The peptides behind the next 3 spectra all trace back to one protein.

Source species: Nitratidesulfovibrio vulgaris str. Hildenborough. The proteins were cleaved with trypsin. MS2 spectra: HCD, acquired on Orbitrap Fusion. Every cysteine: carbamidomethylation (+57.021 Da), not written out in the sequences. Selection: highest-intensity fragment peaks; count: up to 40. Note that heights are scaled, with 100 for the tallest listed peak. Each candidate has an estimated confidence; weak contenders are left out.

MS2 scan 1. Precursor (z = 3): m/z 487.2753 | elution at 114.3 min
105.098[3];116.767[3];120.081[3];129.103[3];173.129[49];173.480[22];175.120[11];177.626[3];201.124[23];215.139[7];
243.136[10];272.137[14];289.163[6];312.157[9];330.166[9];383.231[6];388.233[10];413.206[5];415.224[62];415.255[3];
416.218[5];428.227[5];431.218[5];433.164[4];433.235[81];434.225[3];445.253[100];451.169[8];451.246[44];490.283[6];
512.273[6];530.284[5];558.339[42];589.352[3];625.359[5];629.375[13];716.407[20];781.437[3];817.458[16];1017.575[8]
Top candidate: SLIESITSALGVNR
P(correct): 0.95
Peak annotations:
| m/z | ion |
|---|---|
| 173.13 | a2 |
| 175.12 | y1 |
| 201.12 | b2 |
| 215.14 | IT internal |
| 243.14 | IE internal |
| 272.14 | y2-NH3 |
| 289.16 | y2 |
| 312.16 | IES-H2O internal |
| 330.17 | IES internal |
| 388.23 | y3 |
| 428.23 | y4-NH3 |
| 431.22 | ESIT internal |
| 445.25 | y4 |
| 512.27 | b5-H2O |
| 530.28 | b5 |
| 558.34 | y5 |
| 625.36 | b6-H2O |
| 629.38 | y6 |
| 716.41 | y7 |
| 817.46 | y8 |
| 1017.58 | y10 |

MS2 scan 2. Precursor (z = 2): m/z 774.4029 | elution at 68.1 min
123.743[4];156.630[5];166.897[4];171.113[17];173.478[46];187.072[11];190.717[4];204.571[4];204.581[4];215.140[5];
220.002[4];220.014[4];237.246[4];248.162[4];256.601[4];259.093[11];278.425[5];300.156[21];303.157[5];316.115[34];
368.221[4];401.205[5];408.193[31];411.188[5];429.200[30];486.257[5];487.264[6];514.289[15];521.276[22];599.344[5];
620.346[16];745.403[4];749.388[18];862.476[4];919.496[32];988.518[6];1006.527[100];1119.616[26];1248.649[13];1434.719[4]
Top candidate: IGEEISGLEVICTK
P(correct): 0.99
Peak annotations:
| m/z | ion |
|---|---|
| 171.11 | b2 |
| 187.07 | GE internal |
| 248.16 | y2 |
| 259.09 | EE internal |
| 300.16 | b3 |
| 316.12 | GEE internal |
| 401.21 | a4 |
| 408.19 | y3 |
| 411.19 | b4-H2O |
| 429.20 | b4 |
| 521.28 | y4 |
| 620.35 | y5 |
| 749.39 | y6 |
| 862.48 | y7 |
| 919.50 | y8 |
| 988.52 | y9-H2O |
| 1006.53 | y9 |
| 1119.62 | y10 |
| 1248.65 | y11 |
| 1434.72 | y13 |

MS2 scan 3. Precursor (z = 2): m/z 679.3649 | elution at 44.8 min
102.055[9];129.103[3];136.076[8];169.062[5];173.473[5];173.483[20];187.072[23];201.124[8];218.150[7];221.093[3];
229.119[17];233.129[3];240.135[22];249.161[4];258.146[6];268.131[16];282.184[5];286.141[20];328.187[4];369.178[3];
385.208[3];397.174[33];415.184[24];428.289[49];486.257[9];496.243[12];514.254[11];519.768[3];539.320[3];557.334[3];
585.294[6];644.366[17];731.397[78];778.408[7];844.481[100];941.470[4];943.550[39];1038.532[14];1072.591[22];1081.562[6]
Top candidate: EGVEVISSEPLAK
P(correct): 0.99
Peak annotations:
| m/z | ion |
|---|---|
| 102.06 | a1 |
| 129.10 | y1-H2O |
| 169.06 | b2-H2O |
| 187.07 | b2 |
| 201.12 | y2-NH3 |
| 218.15 | y2 |
| 229.12 | VE internal |
| 258.15 | a3 |
| 268.13 | b3-H2O |
| 282.18 | PLA internal |
| 286.14 | b3 |
| 328.19 | VEV internal |
| 385.21 | GVEV internal |
| 397.17 | b4-H2O |
| 415.18 | b4 |
| 428.29 | y4 |
| 486.26 | a5 |
| 496.24 | b5-H2O |
| 514.25 | b5 |
| 539.32 | y5-H2O |
| 557.33 | y5 |
| 644.37 | y6 |
| 731.40 | y7 |
| 844.48 | y8 |
| 943.55 | y9 |
| 1072.59 | y10 |

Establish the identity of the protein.
Redox-sensing transcriptional repressor Rex (rex, Q72DL3).

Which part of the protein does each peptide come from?
EGVEVISSEPLAK (30-42), SLIESITSALGVNR (72-85), IGEEISGLEVICTK (125-138).

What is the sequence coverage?
19% of the sequence (41 out of 214 residues).